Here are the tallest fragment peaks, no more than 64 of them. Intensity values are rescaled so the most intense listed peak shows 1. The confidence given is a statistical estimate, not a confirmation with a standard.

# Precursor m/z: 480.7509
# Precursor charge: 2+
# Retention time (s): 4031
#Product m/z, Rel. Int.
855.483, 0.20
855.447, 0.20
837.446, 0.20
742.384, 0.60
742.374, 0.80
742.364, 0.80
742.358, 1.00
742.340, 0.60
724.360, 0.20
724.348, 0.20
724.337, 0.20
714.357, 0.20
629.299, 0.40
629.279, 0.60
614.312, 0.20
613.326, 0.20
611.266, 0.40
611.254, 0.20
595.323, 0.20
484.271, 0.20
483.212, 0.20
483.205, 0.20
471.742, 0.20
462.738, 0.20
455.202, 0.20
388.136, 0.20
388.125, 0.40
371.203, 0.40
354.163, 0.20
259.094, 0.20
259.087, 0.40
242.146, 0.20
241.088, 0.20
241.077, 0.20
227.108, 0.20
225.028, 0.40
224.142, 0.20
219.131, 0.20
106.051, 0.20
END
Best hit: QLEEELLS
Confidence in the match: good
Explained intensity: 33%
Backbone bonds with an ion: 4 of 7
Observed mass: 959.487 Da
Order not shown by the fragments: Q1-L2
Interpreted peaks: 742.364 -> b6, 629.279 -> b5, 611.266 -> b5-H2O, 106.051 -> y1, 219.131 -> y2, 224.142 -> b2-H2O, 242.146 -> b2, 354.163 -> b3-NH3, 388.136 -> int. EEE, 471.742 -> p-H2O^2+, 483.212 -> b4-NH3, 724.348 -> b6-H2O, 837.446 -> b7-H2O, 855.447 -> b7

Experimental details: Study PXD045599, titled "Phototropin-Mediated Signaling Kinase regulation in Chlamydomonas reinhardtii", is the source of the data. The sample comes from Chlamydomonas reinhardtii. Protease used: trypsin. Instrument: TripleTOF 5600.